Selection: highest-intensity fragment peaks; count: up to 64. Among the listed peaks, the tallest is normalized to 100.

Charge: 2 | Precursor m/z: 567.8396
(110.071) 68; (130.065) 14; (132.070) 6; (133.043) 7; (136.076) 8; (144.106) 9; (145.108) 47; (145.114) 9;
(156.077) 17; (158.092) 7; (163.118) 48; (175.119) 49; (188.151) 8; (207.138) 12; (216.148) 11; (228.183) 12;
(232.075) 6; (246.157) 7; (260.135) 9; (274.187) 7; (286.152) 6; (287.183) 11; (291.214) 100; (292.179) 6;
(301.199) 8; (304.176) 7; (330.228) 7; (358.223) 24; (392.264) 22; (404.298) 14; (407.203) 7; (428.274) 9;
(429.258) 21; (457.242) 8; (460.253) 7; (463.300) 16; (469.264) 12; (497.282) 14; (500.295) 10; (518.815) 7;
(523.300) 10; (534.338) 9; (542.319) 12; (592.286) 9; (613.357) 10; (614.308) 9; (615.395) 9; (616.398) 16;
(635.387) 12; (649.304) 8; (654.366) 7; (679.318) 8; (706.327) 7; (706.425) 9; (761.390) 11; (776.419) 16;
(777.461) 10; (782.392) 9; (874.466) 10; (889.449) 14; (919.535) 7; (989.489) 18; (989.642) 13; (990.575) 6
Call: [+144.1021]-AAAAATAATK[+144.1021]
Probability correct: 99%
PTMs: an iTRAQ 4-plex tag on the N-terminus and an iTRAQ 4-plex tag on K10
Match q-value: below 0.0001
Protein: Very-long-chain (3R)-3-hydroxyacyl-CoA dehydratase 2 (Hacd2, Q9D3B1)
Protein positions: 2-11
Species: Mus musculus
Measured neutral mass: 1133.665 Da
Order not fixed by the main ion series: none
Marked peaks: 145.108 (whole tag) | 188.151 (a(1)) | 216.148 (b(1)) | 274.187 (y(1)-NH3) | 287.183 (b(2)) | 291.214 (y(1)) | 330.228 (a(3)) | 358.223 (b(3)) | 392.264 (y(2)) | 429.258 (b(4)) | 463.300 (y(3)) | 500.295 (b(5)) | 534.338 (y(4)) | 635.387 (y(5)) | 654.366 (b(7)-H2O) | 706.425 (y(6)) | 777.461 (y(7)) | 919.535 (y(9))

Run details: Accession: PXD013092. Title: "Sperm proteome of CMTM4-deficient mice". organism=Mus musculus. Sample details: material: sperm; itraq mix: Cmtm4 knockout and wild type. Protease used: trypsin. Instrument | Q Exactive.